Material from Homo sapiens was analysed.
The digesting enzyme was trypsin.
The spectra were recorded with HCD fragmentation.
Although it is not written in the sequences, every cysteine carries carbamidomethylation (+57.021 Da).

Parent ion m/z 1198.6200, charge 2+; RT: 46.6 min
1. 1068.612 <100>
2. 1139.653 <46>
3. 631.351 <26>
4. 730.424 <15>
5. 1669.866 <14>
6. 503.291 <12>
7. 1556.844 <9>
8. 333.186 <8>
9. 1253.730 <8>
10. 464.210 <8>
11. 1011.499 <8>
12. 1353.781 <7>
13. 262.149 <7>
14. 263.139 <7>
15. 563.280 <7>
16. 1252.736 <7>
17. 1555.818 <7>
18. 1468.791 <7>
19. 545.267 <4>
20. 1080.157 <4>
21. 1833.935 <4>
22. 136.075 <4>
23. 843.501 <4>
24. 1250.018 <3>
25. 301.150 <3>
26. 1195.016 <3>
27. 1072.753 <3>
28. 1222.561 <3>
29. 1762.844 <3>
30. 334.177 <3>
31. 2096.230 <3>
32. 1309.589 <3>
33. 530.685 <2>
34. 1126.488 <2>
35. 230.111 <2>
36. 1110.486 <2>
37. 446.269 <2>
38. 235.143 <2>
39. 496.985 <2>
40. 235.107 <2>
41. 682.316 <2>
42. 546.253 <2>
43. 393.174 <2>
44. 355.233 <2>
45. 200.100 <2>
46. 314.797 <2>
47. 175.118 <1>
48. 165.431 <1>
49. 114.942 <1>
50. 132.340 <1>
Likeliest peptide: VYTQAYNSDTLAPQLVQGLASR as its M+1 isotope 0.90
Chemical formula: C105H167N29O35 | Matched intensity: 84% | Protein: E3 ubiquitin-protein ligase HERC2 (HERC2, O95714)
Ion assignments:
m/z 1068.612: y(10)
m/z 1139.653: y(11)
m/z 631.351: y(6)
m/z 730.424: y(7)
m/z 1669.866: y(16)
m/z 503.291: y(5)
m/z 333.186: y(3)
m/z 1253.730: y(12) isotope
m/z 464.210: YTQA internal
m/z 1353.781: y(13)
m/z 262.149: y(2)
m/z 263.139: b(2)
m/z 563.280: b(5)
m/z 1252.736: y(12)
m/z 1555.818: y(15)
m/z 1468.791: y(14)
m/z 545.267: b(5)-H2O
m/z 136.075: imm(Y)
m/z 843.501: y(8)
m/z 301.150: TQA internal
m/z 1309.589: b(12)-H2O
m/z 230.111: TQ internal
m/z 446.269: y(4)
m/z 235.143: a(2)
m/z 235.107: AY internal
m/z 546.253: b(5)-NH3
m/z 393.174: YTQ internal
m/z 200.100: QA internal
m/z 175.118: y(1)